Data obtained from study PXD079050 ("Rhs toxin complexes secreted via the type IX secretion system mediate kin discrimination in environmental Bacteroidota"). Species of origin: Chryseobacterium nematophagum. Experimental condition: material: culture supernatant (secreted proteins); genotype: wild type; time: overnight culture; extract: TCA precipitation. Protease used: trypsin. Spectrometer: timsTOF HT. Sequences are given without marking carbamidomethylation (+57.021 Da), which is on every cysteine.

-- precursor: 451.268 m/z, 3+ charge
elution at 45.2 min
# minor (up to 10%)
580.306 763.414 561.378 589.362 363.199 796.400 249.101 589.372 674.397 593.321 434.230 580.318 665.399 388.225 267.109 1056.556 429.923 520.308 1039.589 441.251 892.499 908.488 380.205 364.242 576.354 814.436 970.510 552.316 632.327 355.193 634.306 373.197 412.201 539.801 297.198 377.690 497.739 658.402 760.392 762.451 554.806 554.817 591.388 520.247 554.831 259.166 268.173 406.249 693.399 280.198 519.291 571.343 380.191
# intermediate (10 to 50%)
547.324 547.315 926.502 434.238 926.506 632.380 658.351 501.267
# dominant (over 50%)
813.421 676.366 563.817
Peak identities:
- y4, 519.29
- a5, 561.38
- b5, 589.37
- y5, 632.38
- y6, 763.41
- y7, 926.50
Top candidate: KIAIYMIQMIK - 0.90
Monoisotopic mass: 1350.7767 Da | Bond coverage: 4 of 10 | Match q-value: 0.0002